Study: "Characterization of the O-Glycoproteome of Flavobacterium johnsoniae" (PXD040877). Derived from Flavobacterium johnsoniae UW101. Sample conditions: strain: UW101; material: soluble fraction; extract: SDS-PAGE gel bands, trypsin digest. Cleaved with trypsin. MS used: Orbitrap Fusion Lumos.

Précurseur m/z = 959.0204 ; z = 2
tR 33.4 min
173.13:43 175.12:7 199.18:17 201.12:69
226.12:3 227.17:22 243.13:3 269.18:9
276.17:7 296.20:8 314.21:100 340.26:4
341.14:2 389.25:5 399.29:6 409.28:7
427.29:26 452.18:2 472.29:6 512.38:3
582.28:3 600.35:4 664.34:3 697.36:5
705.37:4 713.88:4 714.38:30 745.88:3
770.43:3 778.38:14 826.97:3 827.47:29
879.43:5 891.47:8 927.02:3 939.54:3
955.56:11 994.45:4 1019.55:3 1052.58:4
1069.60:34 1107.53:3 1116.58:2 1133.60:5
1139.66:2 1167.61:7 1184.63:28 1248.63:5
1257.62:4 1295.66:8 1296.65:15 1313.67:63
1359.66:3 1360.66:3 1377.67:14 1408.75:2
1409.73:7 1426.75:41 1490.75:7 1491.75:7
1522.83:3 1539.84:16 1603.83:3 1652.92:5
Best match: SILLIEDNKINQM[Oxidation]ITR
Match probability: 99%
Modified residues: oxidation on M13; Elemental formula: C82H145N23O27S; Calculated mass: 1916.0401 Da; Mass error: -7.2 ppm; Backbone bonds with an ion: 13 of 15; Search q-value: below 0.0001; Species: Flavobacterium johnsoniae; Residues the ladder does not order: S1-I2, Q12-M13
Matched peaks: a2 at 173.13 | y1 at 175.12 | internal IL-CO at 199.18 | b2 at 201.12 | internal IL at 227.17 | internal IE at 243.13 | y2 at 276.17 | b3-H2O at 296.20 | b3 at 314.21 | internal ILL at 340.26 | y3 at 389.25 | a4 at 399.29 | b4-H2O at 409.28 | b4 at 427.29 | y4-CH4SO at 472.29 | y5-CH4SO at 600.35 | y5 at 664.34 | y12-CH4SO++ at 713.88 | y6-CH4SO at 714.38 | y12++ at 745.88 | y6 at 778.38 | y7-CH4SO at 827.47 | y7 at 891.47 | parent-CH4SO++ at 927.02 | y8-CH4SO at 955.56 | y8 at 1019.55 | y9-CH4SO at 1069.60 | y9-NH3 at 1116.58 | y9 at 1133.60 | b10 at 1139.66 | y10-CH4SO at 1184.63 | y10 at 1248.63 | y11-CH4SO at 1313.67 | y11-H2O at 1359.66 | y11-NH3 at 1360.66 | y11 at 1377.67 | y12-CH4SO at 1426.75 | y12 at 1490.75 | y12 M+1 at 1491.75 | y13-CH4SO at 1539.84 | y13 at 1603.83 | y14-CH4SO at 1652.92